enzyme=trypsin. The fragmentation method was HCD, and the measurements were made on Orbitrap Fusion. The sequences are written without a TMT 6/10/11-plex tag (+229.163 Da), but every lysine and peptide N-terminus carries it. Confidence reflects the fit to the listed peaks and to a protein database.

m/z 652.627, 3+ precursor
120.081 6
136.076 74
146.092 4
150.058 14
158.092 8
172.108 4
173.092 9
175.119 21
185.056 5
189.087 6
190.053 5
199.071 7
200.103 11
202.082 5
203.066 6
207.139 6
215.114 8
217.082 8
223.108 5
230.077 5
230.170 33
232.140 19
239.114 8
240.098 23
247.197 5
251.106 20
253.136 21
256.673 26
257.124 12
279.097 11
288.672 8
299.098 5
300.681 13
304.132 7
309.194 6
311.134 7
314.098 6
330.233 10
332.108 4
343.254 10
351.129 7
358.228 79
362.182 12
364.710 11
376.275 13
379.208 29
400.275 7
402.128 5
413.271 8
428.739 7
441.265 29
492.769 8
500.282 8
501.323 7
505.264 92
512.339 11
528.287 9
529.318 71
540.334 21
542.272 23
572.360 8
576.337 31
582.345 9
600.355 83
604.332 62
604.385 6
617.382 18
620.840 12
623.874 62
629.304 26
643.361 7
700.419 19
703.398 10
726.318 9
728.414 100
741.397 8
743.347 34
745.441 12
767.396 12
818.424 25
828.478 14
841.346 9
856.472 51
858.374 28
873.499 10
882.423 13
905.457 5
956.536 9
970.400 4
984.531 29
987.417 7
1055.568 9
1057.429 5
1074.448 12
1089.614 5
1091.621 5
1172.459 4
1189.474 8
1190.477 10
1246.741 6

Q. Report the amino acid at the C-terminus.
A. Arginine, R.

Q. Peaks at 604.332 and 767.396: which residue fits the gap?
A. The distance between the peaks is 163.064, which fits the residue mass of tyrosine (Y), 163.063.

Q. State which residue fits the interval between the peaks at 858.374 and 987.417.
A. A difference of 129.043 is observed; it matches glutamate (E), residue mass 129.043.

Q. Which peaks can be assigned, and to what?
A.
F immonium: 120.08
Y immonium: 136.08
y1-NH3: 158.09
y1: 175.12
y2-NH3: 215.11
cleaved tag: 230.17
y2: 232.14
internal DSE-H2O: 314.10
a1: 330.23
internal DSE: 332.11
b1: 358.23
y3-NH3: 362.18
y3: 379.21
b2-CH4SO: 441.27
b2: 505.26
b3-CH4SO: 540.33
y4: 542.27
a3: 576.34
b3: 604.33
y5: 629.30
b4-CH4SO: 703.40
y6: 743.35
b4: 767.40
b5-CH4SO: 818.42
y7-NH3: 841.35
y7: 858.37
b5: 882.42
b6-CH4SO: 905.46
y8: 987.42
y9-NH3: 1057.43
y9: 1074.45
y10-NH3: 1172.46
y10: 1189.47
y10 iso1: 1190.48

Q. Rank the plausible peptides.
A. QM[Oxidation]VYDSEDNSYFGR (prob. 0.99)

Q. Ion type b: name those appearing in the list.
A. b1, b2, b3, b4 and b5.